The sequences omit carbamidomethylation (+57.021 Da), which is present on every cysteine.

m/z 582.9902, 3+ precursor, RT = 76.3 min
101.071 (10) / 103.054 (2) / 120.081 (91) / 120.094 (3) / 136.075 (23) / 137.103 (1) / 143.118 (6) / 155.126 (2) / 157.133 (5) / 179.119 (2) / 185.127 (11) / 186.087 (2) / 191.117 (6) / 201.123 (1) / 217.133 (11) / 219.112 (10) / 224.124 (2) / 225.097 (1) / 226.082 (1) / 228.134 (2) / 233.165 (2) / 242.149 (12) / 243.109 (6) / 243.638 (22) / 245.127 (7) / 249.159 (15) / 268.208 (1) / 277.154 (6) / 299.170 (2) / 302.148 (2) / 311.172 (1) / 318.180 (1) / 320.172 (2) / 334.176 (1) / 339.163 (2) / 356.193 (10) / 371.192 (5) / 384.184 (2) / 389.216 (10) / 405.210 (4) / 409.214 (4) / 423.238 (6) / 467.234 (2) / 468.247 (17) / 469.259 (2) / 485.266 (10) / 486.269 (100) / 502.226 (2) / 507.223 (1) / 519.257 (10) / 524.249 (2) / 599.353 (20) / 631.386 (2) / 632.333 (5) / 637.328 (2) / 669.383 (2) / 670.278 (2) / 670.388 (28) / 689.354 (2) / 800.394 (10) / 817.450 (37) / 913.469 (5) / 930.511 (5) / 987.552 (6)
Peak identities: 185.127 y1 +R(+10); 242.149 y2 +G; 389.216 y3 +F; 486.269 y4 +P; 243.638 y4^2; 599.353 y5 +L; 670.388 y6 +A; 817.450 y7 +F; 987.552 y9 +GL; 277.154 b2 +YI; 405.210 b3 +Q; 519.257 b4 +N; 632.333 b5 +L; 930.511 b8 +QGL; 502.226 b4-NH3; 800.394 b7-NH3; 913.469 b8-NH3; 249.159 a2; 186.087 QG internal; 191.117 FA-CO internal; 217.133 PF-CO internal; 219.112 FA internal; 228.134 NL internal; 243.109 QN internal; 245.127 PF internal; 299.170 LQG internal; 302.148 PFG internal; 318.180 GLF internal; 356.193 IQN internal; 101.071 imm. Q; 120.081 imm. F; 136.075 imm. Y
Proposed peptides:
  YIQNLQGLFALPFGR(+10), probability 99%
Monoisotopic mass: 1745.9492 Da; Error: -0.3 ppm; Share of listed intensity explained: 83%; Bond coverage: 12 of 14; From protein: E3 ubiquitin-protein ligase TRIP12 (TRIP12, Q14669); Position in protein: 1669-1683; Protein's organism: Homo sapiens; Precursor neutral mass: 1745.949 Da

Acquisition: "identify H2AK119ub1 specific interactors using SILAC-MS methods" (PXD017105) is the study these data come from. Sampled organism(s): Homo sapiens. Recorded for this sample: strain: HEK293T; material: nuclear extract pull-down; extract: mononucleosome pull-down, in-gel digest; bait: H2AK119ub1 mononucleosome and unmodified H2A mononucleosome mixed. For digestion, trypsin was used. Peptides were fragmented with HCD and the spectra were recorded on Q Exactive.